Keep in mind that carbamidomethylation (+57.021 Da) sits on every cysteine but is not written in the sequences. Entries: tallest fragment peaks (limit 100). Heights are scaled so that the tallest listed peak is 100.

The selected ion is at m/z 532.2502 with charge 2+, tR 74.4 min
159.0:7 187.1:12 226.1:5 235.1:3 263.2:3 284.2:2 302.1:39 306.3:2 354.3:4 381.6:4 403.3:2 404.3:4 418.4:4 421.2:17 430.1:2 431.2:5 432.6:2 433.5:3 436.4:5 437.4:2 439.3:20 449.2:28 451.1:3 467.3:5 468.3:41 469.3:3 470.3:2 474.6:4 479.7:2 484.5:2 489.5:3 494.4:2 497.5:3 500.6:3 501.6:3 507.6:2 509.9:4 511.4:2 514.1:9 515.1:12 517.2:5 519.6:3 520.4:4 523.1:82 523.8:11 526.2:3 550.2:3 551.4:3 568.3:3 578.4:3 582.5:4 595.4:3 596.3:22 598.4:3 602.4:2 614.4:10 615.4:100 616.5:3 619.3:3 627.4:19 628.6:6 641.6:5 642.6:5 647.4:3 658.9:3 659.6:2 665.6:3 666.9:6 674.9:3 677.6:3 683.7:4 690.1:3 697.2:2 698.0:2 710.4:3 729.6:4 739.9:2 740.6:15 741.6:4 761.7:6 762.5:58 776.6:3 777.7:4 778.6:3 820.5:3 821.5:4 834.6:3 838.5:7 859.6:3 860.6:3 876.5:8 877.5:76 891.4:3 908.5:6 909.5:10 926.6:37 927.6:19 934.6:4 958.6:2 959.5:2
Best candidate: DADFFNQAK(+8.01)
Conf.: 0.99
Formula: C41[13C]6H66N10[15N]2O16; Precursor mass error: -0.3 ppm; Matched intensity: 59%; Bonds covered: 7 of 8; Protein match: Uncharacterized protein (NWMN_1324, A0A0H3KGE4); Position in protein: 224-232; Organism: Staphylococcus aureus; Stretches of unproven order: D1-A2
Ions assigned: 187.1 (b2+), 284.2 (b3-H2O+), 302.1 (b3+), 354.3 (y3+), 421.2 (a4+), 431.2 (b4-H2O+), 439.3 (y7++), 449.2 (b4+), 468.3 (y4+), 469.3 (y4+ 13C), 523.1 (p-H2O++), 578.4 (b5-H2O+), 596.3 (b5+), 615.4 (y5+), 616.5 (y5+ 13C), 710.4 (b6+), 762.5 (y6+), 838.5 (b7+), 877.5 (y7+), 891.4 (b8-H2O+), 909.5 (b8+)

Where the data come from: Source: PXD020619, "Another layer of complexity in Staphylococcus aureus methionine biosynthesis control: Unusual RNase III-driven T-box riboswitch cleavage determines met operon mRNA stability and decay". This one is from Staphylococcus aureus subsp. aureus str. Newman. Cleaved with trypsin. The data were collected using CID fragmentation. Low-resolution MS/MS; allow 0.5 m/z on fragment masses.